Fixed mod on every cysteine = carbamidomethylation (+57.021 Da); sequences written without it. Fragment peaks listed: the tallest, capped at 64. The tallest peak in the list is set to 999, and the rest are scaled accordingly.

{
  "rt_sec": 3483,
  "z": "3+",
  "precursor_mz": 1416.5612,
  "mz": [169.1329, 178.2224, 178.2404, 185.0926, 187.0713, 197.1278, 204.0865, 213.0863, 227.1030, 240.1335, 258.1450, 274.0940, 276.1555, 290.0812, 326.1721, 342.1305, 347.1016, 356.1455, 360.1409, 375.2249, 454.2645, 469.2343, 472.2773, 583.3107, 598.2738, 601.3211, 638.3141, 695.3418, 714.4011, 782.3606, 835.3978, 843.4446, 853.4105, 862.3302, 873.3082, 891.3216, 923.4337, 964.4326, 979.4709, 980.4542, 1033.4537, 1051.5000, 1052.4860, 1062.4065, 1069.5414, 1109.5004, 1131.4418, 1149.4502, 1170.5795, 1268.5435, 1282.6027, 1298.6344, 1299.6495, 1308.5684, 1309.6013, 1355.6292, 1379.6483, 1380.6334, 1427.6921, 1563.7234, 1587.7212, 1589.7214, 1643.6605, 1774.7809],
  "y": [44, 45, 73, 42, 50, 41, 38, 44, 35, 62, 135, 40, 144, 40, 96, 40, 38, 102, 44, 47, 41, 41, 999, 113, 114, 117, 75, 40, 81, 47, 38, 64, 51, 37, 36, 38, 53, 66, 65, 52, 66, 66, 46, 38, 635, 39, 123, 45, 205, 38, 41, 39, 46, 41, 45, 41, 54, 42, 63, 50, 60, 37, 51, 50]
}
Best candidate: ETEVS[+79.9663]KGS[+79.9663]AES[+79.9663]PDEGITTTEGEGECEQTPEELEPVEK
Reliability: 10%
Alternatives: ETEVS[+79.9663]KGSAES[+79.9663]PDEGIT[+79.9663]TTEGEGECEQTPEELEPVEK - 10%; ETEVS[+79.9663]KGSAES[+79.9663]PDEGITTT[+79.9663]EGEGECEQTPEELEPVEK - 10%; ETEVS[+79.9663]KGSAES[+79.9663]PDEGITT[+79.9663]TEGEGECEQTPEELEPVEK - 10%
Localization is not certain.
Precursor neutral mass: 4246.662 Da
Identified fragments for the first candidate: y2 = 276.1555, y3 = 375.2249, y4 = 472.2773, y5 = 601.3211, y6 = 714.4011, y7 = 843.4446, y9 = 1069.5414, y10 = 1170.5795, y11 = 1298.6344, y12 = 1427.6921, y13 = 1587.7212, b3 = 360.1409, y2-H2O = 258.1450, y4-H2O = 454.2645, y5-H2O = 583.3107, b2-H2O = 213.0863, b3-H2O = 342.1305, internal PV-CO = 169.1329, internal EG = 187.0713, internal PV = 197.1278, internal PE = 227.1030, internal EC = 290.0812, internal EPV = 326.1721, internal GEC = 347.1016, internal PEE = 356.1455, internal PEELE = 598.2738

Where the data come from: Sample source (organism): Mus musculus. Sample details: strain: C57; material: sensorimotor cortex homogenate; treatment: alpha-synuclein preformed fibrils; time: 3 months post-injection; extract: phosphopeptide enrichment (PolyMAC). Proteins were subjected to digestion with trypsin. The spectra come from Orbitrap Fusion Lumos, and fragmentation was by HCD.